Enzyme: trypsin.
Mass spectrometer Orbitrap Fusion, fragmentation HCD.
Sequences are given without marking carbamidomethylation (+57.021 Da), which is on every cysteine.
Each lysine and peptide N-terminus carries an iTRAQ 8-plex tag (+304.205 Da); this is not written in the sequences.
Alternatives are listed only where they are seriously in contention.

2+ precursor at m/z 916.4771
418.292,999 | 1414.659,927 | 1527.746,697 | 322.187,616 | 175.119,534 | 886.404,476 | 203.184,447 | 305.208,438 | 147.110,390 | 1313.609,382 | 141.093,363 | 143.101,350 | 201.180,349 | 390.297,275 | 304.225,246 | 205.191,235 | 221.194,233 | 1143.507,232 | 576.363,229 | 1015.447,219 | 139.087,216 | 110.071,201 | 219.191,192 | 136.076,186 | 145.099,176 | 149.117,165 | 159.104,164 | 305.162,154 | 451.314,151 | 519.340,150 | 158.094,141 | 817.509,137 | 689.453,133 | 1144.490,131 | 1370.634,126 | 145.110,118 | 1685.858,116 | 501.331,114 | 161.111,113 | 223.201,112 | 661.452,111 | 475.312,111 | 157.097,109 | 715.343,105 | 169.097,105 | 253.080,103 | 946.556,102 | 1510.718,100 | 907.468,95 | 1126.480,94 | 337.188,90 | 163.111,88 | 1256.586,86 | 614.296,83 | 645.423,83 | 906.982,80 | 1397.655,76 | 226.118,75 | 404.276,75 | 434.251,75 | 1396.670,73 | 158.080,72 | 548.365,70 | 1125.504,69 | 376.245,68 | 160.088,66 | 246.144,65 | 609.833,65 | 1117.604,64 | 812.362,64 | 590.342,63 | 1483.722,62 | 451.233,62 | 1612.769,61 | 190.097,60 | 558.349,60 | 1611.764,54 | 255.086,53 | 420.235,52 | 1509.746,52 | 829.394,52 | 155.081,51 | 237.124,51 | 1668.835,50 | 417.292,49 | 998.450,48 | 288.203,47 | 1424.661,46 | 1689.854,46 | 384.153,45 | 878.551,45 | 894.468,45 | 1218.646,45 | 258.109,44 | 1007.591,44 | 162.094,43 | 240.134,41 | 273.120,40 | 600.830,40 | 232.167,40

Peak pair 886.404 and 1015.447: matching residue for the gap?
With a residue mass of 129.043, glutamate (E) matches the gap of 129.043.

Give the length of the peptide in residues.
It contains 13 residues.

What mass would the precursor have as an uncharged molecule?
Using (m/z − 1.00728) × 2, the mass is 1830.940 Da.

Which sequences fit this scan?
ITGLQEGNTYEFR
Match confidence: 99%
Runners-up: n/a

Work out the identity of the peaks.
  175.119 y1
  322.187 y2
  451.233 y3
  614.296 y4
  715.343 y5
  829.394 y6
  886.404 y7
  1015.447 y8
  1143.507 y9
  1256.586 y10
  1313.609 y11
  1414.659 y12
  418.292 b1
  519.340 b2
  576.363 b3
  689.453 b4
  817.509 b5
  946.556 b6
  1117.604 b8
  1218.646 b9
  158.094 y1-NH3
  305.162 y2-NH3
  812.362 y6-NH3
  1125.504 y9-H2O
  1126.480 y9-NH3
  1396.670 y12-H2O
  1397.655 y12-NH3
  501.331 b2-H2O
  558.349 b3-H2O
  390.297 a1
  548.365 a3
  661.452 a4
  907.468 prec-H2O 2+
  258.109 int(QE)
  273.120 int(GNT)
  136.076 imm. Y

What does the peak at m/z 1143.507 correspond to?
The m/z 1143.507 peak is y9, meaning the last 9 residues (QEGNTYEFR), charge 1+.

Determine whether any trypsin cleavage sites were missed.
Missed cleavages: none.

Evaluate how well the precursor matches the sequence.
The m/z should be 916.4782 in theory, so the error is -1.2 ppm.